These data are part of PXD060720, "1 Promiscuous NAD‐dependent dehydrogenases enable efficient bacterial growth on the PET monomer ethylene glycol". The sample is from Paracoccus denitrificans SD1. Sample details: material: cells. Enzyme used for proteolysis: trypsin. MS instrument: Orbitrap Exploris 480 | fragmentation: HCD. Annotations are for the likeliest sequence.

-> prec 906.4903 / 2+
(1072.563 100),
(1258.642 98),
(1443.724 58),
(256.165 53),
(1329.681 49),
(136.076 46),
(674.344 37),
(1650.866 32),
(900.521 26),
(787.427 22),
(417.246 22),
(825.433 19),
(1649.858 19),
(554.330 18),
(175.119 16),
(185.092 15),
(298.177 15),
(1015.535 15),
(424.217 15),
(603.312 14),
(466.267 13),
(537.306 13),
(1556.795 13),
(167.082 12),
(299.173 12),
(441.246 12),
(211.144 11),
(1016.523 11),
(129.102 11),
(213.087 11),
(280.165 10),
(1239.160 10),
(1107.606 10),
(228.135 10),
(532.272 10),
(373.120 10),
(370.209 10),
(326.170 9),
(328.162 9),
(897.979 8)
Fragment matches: {"y1+": 175.119, "internal LN": 228.135, "b3+": 256.165, "internal LNA": 299.173, "y3+": 417.246, "b5-NH3+": 466.267, "y4+": 532.272, "b6-NH3+": 537.306, "b6+": 554.330, "y5+": 603.312, "y6+": 674.344, "y7+": 787.427, "prec-NH3++": 897.979, "y8+": 900.521, "y9+": 1015.535, "y10+": 1072.563, "y11+": 1258.642, "y12+": 1329.681, "y13+": 1443.724, "y14+": 1556.795}
Peptide candidates: {"AAILNAWGDLIAADLER": 0.90}
Mods: none
Theoretical neutral mass: 1810.9577 Da
Precursor mass error: +4.6 ppm
Cleavages seen: 13 of 16
Observed mass: 1810.966 Da
Residues the ladder does not order: A1-I3, L15-E16